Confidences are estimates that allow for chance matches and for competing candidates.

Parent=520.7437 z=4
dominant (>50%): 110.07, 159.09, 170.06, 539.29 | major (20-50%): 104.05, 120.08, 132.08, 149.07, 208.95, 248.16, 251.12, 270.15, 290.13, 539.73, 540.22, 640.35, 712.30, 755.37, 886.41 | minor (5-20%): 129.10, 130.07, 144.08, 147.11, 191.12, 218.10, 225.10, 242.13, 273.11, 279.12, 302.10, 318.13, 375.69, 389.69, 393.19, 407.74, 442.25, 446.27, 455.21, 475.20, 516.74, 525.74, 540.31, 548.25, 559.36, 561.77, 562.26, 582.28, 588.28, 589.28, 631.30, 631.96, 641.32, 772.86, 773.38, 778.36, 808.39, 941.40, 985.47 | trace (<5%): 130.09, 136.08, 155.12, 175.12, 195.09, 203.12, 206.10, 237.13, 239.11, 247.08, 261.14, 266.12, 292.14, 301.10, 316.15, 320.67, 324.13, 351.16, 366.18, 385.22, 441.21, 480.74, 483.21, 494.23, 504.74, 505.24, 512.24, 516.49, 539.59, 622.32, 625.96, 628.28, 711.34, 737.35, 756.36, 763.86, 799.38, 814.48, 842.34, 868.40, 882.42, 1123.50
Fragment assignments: y1 at 147.11, y2 at 248.16, y3 at 385.22, y4 at 442.25, y5 at 539.29, y5++ at 270.15, y6 at 640.35, y6++ at 320.67, y7 at 755.37, y8 at 886.41, y9 at 985.47, y10++ at 561.77, y14++ at 772.86, y15++ at 808.39, y16+++ at 588.28, y17+++ at 631.96, b2 at 318.13, b9++ at 548.25, y1-H2O at 129.10, y1-NH3 at 130.09, y5-H2O++ at 261.14, y6-H2O at 622.32, y7-H2O at 737.35, y8-H2O at 868.40, y14-H2O++ at 763.86, y15-H2O++ at 799.38, b6-H2O at 712.30, a2 at 290.13, p-NH3++++ at 516.49, int GH at 195.09, int HT at 239.11, int MD at 247.08, int MF-CO at 251.12, int MF at 279.12, int PGH at 292.14, int GHE at 324.13, int HEV at 366.18, int TPGH at 393.19, M immonium at 104.05, H immonium at 110.07, F immonium at 120.08, W immonium at 159.09, p-NH3++++ isotope at 516.74
Candidate sequences:
1) WMFAGHEVHVMDTPGHTK (99%)
Elemental formula: C93H134N26O25S2 | Matched intensity: 55% | Backbone bonds with an ion: 14 of 17 | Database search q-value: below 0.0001 | Order not shown by the fragments: G5-V8

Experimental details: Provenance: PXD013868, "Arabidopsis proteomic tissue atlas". Taxon: Arabidopsis thaliana. Conditions of this sample: strain: Columbia-0; genotype: wild type. Peptides were produced with trypsin as the protease. Acquired on Q Exactive HF with HCD.